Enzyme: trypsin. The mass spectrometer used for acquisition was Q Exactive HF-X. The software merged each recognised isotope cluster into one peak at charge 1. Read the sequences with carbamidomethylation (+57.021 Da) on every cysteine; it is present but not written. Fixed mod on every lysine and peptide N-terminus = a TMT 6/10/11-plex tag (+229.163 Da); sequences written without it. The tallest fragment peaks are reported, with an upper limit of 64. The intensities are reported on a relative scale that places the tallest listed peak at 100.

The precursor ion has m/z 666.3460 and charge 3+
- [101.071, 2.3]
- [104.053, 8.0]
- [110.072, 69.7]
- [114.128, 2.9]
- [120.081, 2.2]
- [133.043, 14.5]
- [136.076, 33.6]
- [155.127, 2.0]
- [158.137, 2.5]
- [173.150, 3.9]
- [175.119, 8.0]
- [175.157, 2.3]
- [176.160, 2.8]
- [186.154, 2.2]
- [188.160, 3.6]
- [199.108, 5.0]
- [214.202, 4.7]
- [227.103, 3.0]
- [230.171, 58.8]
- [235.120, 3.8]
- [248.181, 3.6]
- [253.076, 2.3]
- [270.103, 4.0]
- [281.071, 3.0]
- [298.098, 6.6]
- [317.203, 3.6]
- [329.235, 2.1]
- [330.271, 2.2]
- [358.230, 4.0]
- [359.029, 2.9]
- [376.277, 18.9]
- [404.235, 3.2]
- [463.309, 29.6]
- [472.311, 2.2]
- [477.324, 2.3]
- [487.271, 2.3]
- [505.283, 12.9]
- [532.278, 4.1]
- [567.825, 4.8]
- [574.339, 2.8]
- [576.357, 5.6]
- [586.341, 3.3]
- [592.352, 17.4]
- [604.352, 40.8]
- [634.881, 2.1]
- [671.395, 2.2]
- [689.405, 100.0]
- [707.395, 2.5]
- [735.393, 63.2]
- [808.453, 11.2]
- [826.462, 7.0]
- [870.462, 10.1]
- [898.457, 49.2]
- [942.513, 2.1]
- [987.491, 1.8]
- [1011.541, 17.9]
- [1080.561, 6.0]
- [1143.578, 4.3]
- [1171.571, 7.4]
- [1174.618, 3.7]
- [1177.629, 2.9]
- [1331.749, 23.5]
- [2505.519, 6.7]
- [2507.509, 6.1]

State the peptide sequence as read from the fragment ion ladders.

With a charge of 3+, the precursor at m/z 666.3460 amounts to 1996.016 Da as a neutral molecule.

The y series goes from the C-terminus, and its starting value is water plus a proton (19.018):
y1 376.277: +357.259 = K(+229.16)
y2 463.309: +87.032 = S
y3 592.352: +129.043 = E
y4 689.405: +97.053 = P
y5 826.462: +137.057 = H
Step from the last y ion to MH+: 1170.56 = residues not identified by this step

b series from the N-terminal end, starting value H+ (1.007):
b1 317.203: +316.196 = S with the terminal +229.16
b2 404.235: +87.032 = S
b3 505.283: +101.048 = T
b4 604.352: +99.069 = V
b5 735.393: +131.041 = M
b6 898.457: +163.064 = Y
b7 1011.541: +113.084 = L/I
b8 1171.571: +160.030 = C(+57.02)

Peptide matched to the spectrum: SSTVMYICHPESK, computed mass 1996.016 Da. The mass differences alone cannot distinguish L from I.

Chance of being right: 0.99
Annotation:
- 104.05: imm M
- 110.07: imm H
- 133.04: imm C(cam)
- 136.08: imm Y
- 199.11: int. PE-CO
- 227.10: int. PE
- 230.17: tag ion
- 235.12: int. HP
- 270.10: int. CH-CO
- 298.10: int. CH
- 317.20: b1
- 376.28: y1
- 404.24: b2
- 463.31: y2
- 487.27: b3-H2O
- 505.28: b3
- 574.34: y3-H2O
- 576.36: a4
- 586.34: b4-H2O
- 592.35: y3
- 604.35: b4
- 671.40: y4-H2O
- 689.41: y4
- 707.40: a5
- 735.39: b5
- 808.45: y5-H2O
- 826.46: y5
- 870.46: a6
- 898.46: b6
- 1011.54: b7
- 1143.58: a8
- 1171.57: b8